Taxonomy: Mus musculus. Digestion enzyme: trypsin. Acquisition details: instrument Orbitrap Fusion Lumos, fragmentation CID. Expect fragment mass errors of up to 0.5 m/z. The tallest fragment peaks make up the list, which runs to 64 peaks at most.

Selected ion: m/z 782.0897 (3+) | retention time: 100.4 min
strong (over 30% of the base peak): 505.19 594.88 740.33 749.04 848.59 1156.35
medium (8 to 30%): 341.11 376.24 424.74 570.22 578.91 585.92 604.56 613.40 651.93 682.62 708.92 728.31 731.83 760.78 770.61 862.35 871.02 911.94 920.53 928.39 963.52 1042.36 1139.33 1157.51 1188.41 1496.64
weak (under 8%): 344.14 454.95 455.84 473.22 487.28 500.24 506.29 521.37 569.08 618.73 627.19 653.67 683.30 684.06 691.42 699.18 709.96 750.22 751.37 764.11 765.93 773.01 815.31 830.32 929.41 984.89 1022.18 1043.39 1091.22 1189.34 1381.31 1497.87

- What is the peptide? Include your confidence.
  * (+229.16)-GVNIDSLNNPQDPFVEK(+229.16)	99%

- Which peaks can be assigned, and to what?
  376.24 -> y1, 424.74 -> y5 2+, 487.28 -> y2-H2O, 500.24 -> b3, 505.19 -> y2, 506.29 -> y2 isotope, 578.91 -> b9 2+, 585.92 -> y8-H2O 2+, 594.88 -> y8 2+, 613.40 -> b4, 627.19 -> b10 2+, 651.93 -> y9 2+, 691.42 -> b11 2+, 708.92 -> y10 2+, 728.31 -> b5, 740.33 -> b12-H2O 2+ or b12-NH3 2+, 749.04 -> b12 2+, 815.31 -> b6, 830.32 -> y5-H2O, 848.59 -> y5, 871.02 -> b14 2+, 920.53 -> b15 2+, 928.39 -> b7, 929.41 -> b7 isotope, 963.52 -> y6, 984.89 -> b16 2+, 1042.36 -> b8, 1043.39 -> b8 isotope, 1156.35 -> b9, 1157.51 -> b9 isotope, 1188.41 -> y8, 1189.34 -> y8 isotope, 1496.64 -> b12

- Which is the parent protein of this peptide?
  Cytochrome P450 3A13 (Cyp3a13, Q64464), residues 190 to 206.

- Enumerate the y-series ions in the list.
  y1, y2, y5, y6, y8, y9 and y10.

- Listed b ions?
  b3, b4, b5, b6, b7, b8, b9, b10, b11, b12, b14, b15 and b16.